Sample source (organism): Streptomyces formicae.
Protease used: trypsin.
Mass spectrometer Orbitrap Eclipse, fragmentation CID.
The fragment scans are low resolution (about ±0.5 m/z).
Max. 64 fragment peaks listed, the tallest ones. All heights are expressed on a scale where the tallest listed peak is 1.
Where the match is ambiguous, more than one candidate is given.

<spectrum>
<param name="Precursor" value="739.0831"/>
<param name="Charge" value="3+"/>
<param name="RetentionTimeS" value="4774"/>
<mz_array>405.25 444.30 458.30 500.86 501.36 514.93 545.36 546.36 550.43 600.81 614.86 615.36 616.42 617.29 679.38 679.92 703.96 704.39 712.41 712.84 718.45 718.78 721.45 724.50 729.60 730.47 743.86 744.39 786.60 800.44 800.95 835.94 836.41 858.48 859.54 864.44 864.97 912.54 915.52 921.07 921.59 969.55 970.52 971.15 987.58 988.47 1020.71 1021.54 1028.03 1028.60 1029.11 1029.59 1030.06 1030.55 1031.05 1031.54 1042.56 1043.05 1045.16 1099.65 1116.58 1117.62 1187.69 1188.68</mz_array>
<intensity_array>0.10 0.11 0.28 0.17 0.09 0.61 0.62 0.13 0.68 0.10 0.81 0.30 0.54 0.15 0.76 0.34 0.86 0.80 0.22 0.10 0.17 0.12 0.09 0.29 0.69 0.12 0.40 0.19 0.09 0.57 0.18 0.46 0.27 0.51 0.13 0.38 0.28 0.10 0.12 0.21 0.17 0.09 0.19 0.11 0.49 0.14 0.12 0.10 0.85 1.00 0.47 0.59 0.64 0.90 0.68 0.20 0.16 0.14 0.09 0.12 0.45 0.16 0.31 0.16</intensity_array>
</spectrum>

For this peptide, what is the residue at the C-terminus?
That is arginine (R).

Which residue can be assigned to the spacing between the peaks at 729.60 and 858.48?
Taking the difference yields 128.88, in agreement with glutamate (E), residue mass 129.04.

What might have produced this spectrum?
{"(+304.21)-RPAGTGALAEEELAGLVTR": "confident, 99%"}

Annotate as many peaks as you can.
b8 = 1028.60; b10(2+) = 614.86; b11(2+) = 679.38; y7 = 729.60; b9(2+) = 550.43; y5 = 545.36; b8(2+) = 514.93; b13(2+) = 800.44; y6 = 616.42; y8 = 858.48; y9 = 987.58; b14(2+) = 835.94; y10 = 1116.58; b12(2+) = 743.86; b15(2+) = 864.44; y11 = 1187.69; b7(2+) = 458.30; b16(2+) = 921.07; b17(2+) or y9-NH3 = 970.52; y11 M+1 = 1188.68; y10 M+1 = 1117.62; y6 M+1 = 617.29; y9 M+1 = 988.47; y5 M+1 = 546.36; y8 M+1 = 859.54; b9 = 1099.65; b7 = 915.52; y7 M+1 = 730.47; y9-H2O = 969.55

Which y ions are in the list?
y5, y6, y7, y8, y9, y10 and y11.

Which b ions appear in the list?
b7, b8, b9, b10, b11, b12, b13, b14, b15 and b16.

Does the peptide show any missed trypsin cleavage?
Zero.